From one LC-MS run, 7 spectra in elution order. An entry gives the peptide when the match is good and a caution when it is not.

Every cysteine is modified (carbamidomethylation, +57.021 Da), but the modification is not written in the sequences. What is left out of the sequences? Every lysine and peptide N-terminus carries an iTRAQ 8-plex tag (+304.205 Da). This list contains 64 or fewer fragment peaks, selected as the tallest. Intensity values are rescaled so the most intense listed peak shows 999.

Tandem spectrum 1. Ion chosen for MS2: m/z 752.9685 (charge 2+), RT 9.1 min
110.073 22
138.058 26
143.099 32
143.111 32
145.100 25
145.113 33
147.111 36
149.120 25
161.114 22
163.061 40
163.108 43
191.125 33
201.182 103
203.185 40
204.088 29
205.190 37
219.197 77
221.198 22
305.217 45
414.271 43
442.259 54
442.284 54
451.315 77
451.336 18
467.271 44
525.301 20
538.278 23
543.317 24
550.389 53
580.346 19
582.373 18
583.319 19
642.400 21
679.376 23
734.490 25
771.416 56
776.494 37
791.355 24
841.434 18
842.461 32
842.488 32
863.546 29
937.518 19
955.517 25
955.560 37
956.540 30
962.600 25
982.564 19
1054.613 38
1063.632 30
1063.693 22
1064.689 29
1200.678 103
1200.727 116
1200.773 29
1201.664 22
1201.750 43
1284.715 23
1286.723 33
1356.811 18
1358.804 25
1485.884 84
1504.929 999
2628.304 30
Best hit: HTVEAIVK [high, 90%]
Explained intensity: 46%; Bonds covered: 6 of 7; Measured neutral mass: 1503.922 Da
Fragment ions:
110.073 → imm H
414.271 → a1
451.315 → y1
525.301 → b2-H2O
543.317 → b2
550.389 → y2
642.400 → b3
734.490 → y4
771.416 → b4
842.461 → b5
863.546 → y5
937.518 → b6-H2O
955.560 → b6
962.600 → y6
1054.613 → b7
1504.929 → p

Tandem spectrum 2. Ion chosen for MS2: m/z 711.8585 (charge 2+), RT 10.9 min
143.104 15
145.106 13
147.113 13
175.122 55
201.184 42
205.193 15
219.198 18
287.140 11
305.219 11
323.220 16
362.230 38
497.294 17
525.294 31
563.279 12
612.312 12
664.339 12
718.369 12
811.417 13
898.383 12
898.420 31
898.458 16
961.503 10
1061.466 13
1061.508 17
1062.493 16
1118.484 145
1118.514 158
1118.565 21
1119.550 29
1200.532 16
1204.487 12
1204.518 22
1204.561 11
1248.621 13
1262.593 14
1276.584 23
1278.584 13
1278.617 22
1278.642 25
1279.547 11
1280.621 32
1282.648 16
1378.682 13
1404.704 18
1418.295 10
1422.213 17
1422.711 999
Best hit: GYSFTTSAER [high, 90%]
Explained intensity: 13%; Bonds covered: 7 of 9; Measured neutral mass: 1421.702 Da
Fragment ions:
175.122 → y1
287.140 → y2-NH3
362.230 → b1
497.294 → a2
525.294 → b2
563.279 → y5
664.339 → y6
898.420 → y8
961.503 → b6
1061.508 → y9
1119.550 → b8
1248.621 → b9

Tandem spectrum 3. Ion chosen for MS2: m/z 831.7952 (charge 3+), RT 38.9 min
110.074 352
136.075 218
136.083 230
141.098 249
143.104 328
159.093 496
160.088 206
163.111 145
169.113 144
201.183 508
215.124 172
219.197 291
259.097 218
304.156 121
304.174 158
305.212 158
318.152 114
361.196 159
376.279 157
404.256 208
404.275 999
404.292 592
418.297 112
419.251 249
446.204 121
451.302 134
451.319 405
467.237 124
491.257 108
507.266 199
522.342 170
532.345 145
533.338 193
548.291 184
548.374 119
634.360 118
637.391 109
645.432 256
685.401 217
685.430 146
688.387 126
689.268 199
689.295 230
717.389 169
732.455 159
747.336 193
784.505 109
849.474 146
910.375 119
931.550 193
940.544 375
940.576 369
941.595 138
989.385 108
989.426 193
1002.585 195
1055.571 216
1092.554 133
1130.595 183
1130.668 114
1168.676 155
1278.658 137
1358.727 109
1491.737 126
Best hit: VPGYQQDWNVAFVYAK [very high, 99%]
Explained intensity: 28%; Bonds covered: 9 of 15; Measured neutral mass: 2492.364 Da
Fragment ions:
136.075 → imm Y
159.093 → imm W
305.212 → whole tag
376.279 → a1
404.275 → b1
446.204 → int PGYQ
451.319 → y1
522.342 → y2
685.430 → y3
849.474 → b5
931.550 → y5
1002.585 → y6
1092.554 → b7
1278.658 → b8
1491.737 → b10

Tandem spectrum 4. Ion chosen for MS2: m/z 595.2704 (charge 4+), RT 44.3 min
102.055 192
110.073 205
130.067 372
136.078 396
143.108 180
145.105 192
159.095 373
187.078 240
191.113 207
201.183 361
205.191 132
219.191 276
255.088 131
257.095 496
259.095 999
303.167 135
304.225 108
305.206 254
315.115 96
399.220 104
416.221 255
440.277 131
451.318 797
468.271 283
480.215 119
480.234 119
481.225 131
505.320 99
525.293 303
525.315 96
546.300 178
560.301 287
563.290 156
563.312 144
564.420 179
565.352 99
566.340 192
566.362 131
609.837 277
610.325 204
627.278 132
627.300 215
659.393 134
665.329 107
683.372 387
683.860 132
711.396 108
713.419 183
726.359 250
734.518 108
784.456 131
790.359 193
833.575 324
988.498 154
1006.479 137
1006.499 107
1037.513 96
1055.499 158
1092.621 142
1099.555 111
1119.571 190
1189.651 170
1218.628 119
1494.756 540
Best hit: YGWTGGEIGFDTYFSM(ox)AR [high, 90%]
Explained intensity: 21%; Bonds covered: 6 of 17; Measured neutral mass: 2377.052 Da
Fragment ions:
102.055 → imm E
136.078 → imm Y
416.221 → y4-CH4SO
440.277 → a1
468.271 → b1
480.215 → y4
525.293 → b2
563.290 → y5-CH4SO
627.300 → y5
683.372 → a3
790.359 → y6
1037.513 → b7-H2O
1055.499 → b7

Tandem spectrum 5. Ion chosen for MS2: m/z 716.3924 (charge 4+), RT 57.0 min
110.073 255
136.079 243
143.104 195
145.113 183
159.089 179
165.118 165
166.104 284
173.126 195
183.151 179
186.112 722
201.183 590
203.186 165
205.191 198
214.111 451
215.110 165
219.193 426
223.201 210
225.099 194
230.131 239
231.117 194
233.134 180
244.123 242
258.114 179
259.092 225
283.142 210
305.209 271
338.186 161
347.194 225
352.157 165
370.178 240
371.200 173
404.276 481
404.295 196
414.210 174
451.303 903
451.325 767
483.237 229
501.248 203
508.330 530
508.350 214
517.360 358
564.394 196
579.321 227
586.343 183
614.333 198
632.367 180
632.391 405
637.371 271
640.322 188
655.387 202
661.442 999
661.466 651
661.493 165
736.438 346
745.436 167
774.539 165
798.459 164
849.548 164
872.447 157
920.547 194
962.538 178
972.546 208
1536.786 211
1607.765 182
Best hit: VLDTTGAGDTFTAAFAVALVEGK [high, 90%]
Explained intensity: 24%; Bonds covered: 10 of 22; Measured neutral mass: 2861.540 Da
Fragment ions:
305.209 → whole tag
404.276 → b1
451.325 → y1
508.330 → y2
517.360 → b2
632.391 → b3
637.371 → y3
736.438 → y4
849.548 → y5
920.547 → y6
962.538 → b7
1536.786 → b13-H2O

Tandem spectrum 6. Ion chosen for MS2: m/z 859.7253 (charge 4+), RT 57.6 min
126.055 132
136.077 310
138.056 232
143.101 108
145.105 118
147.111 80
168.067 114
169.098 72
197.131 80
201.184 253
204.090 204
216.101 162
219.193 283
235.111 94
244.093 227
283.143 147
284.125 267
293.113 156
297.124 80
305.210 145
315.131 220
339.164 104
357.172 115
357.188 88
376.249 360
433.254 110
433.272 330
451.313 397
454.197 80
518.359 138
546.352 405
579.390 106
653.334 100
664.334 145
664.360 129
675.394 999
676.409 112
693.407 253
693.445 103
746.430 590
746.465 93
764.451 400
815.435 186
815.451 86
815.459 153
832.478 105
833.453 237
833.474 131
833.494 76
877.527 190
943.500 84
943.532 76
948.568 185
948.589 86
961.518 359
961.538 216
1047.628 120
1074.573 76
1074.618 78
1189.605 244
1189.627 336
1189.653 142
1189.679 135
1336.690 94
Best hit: AGLEASQIDFYEINEAFSVVALANQK [very high, 99%]
Explained intensity: 54%; Bonds covered: 16 of 25; Measured neutral mass: 3434.872 Da
Fragment ions:
136.077 → imm Y
244.093 → int NE
293.113 → int YE
305.210 → whole tag
357.172 → int QID
376.249 → b1
433.272 → b2
451.313 → y1
518.359 → a3
546.352 → b3
675.394 → b4
693.407 → y3
746.430 → b5
764.451 → y4
815.459 → b6-H2O
833.474 → b6
877.527 → y5
943.500 → b7-H2O
948.568 → y6
961.518 → b7
1047.628 → y7
1074.618 → b8
1189.627 → b9
1336.690 → b10

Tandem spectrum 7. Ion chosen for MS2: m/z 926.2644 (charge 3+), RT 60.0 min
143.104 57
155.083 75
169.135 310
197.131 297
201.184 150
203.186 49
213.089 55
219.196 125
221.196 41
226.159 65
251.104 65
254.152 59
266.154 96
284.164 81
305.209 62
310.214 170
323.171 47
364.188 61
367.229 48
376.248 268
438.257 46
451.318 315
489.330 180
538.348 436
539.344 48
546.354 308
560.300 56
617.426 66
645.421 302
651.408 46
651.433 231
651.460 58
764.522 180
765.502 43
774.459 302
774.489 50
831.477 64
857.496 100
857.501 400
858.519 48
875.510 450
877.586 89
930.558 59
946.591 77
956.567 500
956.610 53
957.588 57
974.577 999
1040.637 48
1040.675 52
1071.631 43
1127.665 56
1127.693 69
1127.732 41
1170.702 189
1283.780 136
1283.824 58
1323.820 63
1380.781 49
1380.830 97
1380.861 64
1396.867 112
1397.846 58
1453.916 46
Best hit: LLKFVNGLHSLISPTPK [low, 50%]; else KGWPKVLGAYIISK [very low, 25%]
Measured neutral mass: 2775.771 Da
Fragment ions (first sequence):
226.159 → y1²⁺
451.318 → y1
946.591 → y6
1283.780 → y9
1380.861 → b7
1396.867 → y10

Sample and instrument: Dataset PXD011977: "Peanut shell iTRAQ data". The sample derives from Arachis hypogaea. Conditions of this sample: run type: fraction series; material: shell; extract: high-pH reversed-phase peptide fraction; itraq channels: mixed treatment conditions. enzyme=trypsin. Acquisition instrument: TripleTOF 5600.